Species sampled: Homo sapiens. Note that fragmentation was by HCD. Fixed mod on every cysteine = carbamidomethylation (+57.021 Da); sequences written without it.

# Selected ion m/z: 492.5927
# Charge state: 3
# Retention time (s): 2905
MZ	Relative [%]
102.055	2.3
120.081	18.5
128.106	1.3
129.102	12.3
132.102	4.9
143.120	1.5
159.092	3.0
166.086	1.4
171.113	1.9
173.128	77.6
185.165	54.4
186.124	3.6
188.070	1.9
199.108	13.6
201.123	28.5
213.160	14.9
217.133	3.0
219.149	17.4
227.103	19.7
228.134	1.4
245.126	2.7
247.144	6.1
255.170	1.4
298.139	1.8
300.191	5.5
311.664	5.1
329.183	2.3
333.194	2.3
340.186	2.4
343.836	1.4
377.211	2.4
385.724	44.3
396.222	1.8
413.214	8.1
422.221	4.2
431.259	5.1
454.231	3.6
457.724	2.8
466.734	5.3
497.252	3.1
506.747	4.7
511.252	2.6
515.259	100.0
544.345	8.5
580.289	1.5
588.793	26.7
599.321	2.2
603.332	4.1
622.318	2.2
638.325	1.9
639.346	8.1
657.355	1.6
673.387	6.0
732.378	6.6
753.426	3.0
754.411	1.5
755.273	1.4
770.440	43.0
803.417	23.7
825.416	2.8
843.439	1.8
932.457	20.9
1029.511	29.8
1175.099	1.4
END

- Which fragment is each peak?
    102.055 immonium E
  120.081 immonium F
  159.092 immonium W
  173.128 a2+
  199.108 internal PE-CO
  201.123 b2+
  217.133 internal FP-CO
  219.149 internal VF-CO
  227.103 internal PE
  245.126 internal FP
  247.144 internal VF
  298.139 internal PEA
  300.191 b3+
  333.194 y2+
  457.724 y7-H2O++
  466.734 y7++
  506.747 y8-NH3++
  515.259 y8++
  588.793 y9++
  603.332 y4+
  638.325 y10++
  732.378 y5+
  803.417 y6+
  932.457 y7+
  1029.511 y8+

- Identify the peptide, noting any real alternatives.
  SLVFPEAENRKW [high, 99%]
Likely also present: VIPELNGKL, 2+, precursor 491.80. Ions: y1+ 132.102, b2+ 213.160, y4+ 431.259, y5+ 544.345, y6+ 673.387, y7+ 770.440